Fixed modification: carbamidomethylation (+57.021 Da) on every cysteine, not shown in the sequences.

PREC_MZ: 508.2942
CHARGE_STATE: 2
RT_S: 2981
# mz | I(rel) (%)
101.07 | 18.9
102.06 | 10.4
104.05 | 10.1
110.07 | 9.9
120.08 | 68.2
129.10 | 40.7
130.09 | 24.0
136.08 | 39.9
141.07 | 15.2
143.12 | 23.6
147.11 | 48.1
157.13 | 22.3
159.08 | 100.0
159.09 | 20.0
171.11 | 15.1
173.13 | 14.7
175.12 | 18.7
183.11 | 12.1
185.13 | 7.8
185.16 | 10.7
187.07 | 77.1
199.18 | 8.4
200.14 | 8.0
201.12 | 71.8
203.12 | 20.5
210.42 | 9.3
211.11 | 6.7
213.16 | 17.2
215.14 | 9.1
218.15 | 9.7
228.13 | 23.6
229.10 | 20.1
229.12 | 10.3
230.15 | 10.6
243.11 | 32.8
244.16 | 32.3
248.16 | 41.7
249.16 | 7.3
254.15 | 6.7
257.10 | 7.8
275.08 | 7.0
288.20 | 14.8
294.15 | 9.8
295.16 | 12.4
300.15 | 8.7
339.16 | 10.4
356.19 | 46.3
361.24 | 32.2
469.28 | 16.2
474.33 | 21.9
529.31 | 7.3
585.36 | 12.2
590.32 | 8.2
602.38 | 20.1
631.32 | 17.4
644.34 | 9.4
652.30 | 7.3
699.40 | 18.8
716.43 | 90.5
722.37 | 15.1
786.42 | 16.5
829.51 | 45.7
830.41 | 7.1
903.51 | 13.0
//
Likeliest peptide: DALNQLLTK
Conf.: 0.99
PTMs: none | Molecular formula: C44H78N12O15 | Calculated mass: 1014.5710 Da | Share of listed intensity explained: 47% | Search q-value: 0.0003 | Observed mass: 1014.574 Da | Order taken from the database: D1-A2
Fragment matches: 147.11: y1 +K | 248.16: y2 +T | 361.24: y3 +L | 474.33: y4 +L | 602.38: y5 +Q | 716.43: y6 +N | 829.51: y7 +L | 187.07: b2 +DA | 300.15: b3 +L | 129.10: y1-H2O | 130.09: y1-NH3 | 230.15: y2-H2O | 585.36: y5-NH3 | 699.40: y6-NH3 | 159.08: a2 | 356.19: int. LNQ | 469.28: int. LNQL | 101.07: immonium Q

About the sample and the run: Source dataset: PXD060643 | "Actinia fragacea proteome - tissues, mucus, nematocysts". The sample is from Actinia fragacea. Conditions of this sample: material: nematocysts; extract: SDT buffer protein extract, trypsin digest. Cleaved with trypsin. Analysis was carried out on Q Exactive HF.